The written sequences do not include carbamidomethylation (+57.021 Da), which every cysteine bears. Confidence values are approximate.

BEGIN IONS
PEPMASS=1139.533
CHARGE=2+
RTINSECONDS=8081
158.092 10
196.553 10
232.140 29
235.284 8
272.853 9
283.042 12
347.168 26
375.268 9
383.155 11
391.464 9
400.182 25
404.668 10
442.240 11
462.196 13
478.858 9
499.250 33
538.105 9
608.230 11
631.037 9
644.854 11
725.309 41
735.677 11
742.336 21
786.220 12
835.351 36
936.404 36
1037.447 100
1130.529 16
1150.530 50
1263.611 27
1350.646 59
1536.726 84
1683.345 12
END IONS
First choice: QDPSTNVWSLITTGTTNDDGR
Est. probability: 99%
Elemental formula: C94H148N28O38
Theoretical neutral mass: 2277.0509 Da
Intensity explained: 78%
Cleavages seen: 10 of 20
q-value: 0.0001
Source protein: 5-hydroxyisourate hydrolase (LOC115580264, A0A671UUY3)
Observed mass: 2277.051 Da
Fragment ions: 1037.45 y10, 1536.73 y14, 1350.65 y13, 1150.53 y11, 725.31 b7-NH3, 936.40 y9, 835.35 y8, 499.25 PSTNV internal, 232.14 y2, 1263.61 y12, 347.17 y3, 400.18 PSTN internal, 742.34 b7, 1130.53 precursor-H2O^2, 462.20 y4, 158.09 y1-NH3

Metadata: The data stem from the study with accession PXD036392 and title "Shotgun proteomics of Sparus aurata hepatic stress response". The sample originates from Sparus aurata. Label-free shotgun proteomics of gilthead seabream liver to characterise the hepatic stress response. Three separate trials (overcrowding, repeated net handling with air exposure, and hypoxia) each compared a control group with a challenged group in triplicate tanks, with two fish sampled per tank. Sample conditions: material: liver; trial: net handling; time: 45 days. The sample was digested using trypsin. The instrument was Q Exactive.